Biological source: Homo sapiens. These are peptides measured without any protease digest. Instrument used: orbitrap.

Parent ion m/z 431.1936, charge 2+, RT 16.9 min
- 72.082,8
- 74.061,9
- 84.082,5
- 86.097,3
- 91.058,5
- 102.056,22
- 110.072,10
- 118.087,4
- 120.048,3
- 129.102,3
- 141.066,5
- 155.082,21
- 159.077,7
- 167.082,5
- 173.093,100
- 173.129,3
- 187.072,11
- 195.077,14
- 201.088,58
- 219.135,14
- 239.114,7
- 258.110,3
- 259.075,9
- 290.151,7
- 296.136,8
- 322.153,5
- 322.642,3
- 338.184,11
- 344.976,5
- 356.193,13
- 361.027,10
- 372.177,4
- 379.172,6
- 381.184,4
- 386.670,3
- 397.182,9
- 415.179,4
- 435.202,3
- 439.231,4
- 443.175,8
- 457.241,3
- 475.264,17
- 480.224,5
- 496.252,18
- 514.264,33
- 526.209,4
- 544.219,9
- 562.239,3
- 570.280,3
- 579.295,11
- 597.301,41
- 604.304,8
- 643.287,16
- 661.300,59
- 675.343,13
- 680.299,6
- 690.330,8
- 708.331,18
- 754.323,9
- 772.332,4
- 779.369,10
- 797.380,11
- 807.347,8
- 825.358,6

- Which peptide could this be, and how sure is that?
  * AEM(ox)GTHTV	very strong, 99%

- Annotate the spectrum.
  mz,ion
72.08,imm(V)
74.06,imm(T)
102.06,imm(E)
110.07,imm(H)
118.09,y(1)
141.07,int GT-H2O
159.08,int GT
173.09,a(2)
201.09,b(2)
219.14,y(2)
239.11,int TH
296.14,int GTH
338.18,y(3)-H2O
356.19,y(3)
386.67,y(7)-H2O^2
397.18,int GTHT
439.23,y(4)-H2O
443.18,int M(ox)GTH
457.24,y(4)
496.25,y(5)-H2O
514.26,y(5)
597.30,y(6)-CH4SO
643.29,y(6)-H2O
661.30,y(6)
680.30,b(7)-CH4SO
772.33,y(7)-H2O

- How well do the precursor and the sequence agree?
  The deviation from the calculated m/z of 431.1922 is +3.3 ppm.

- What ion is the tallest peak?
  m/z 173.093 is labelled a(2), which refers to the first 2 residues (AE), charge 1+, minus CO.

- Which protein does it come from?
  Filamin-A (FLNA, P21333), residues 2205 to 2212.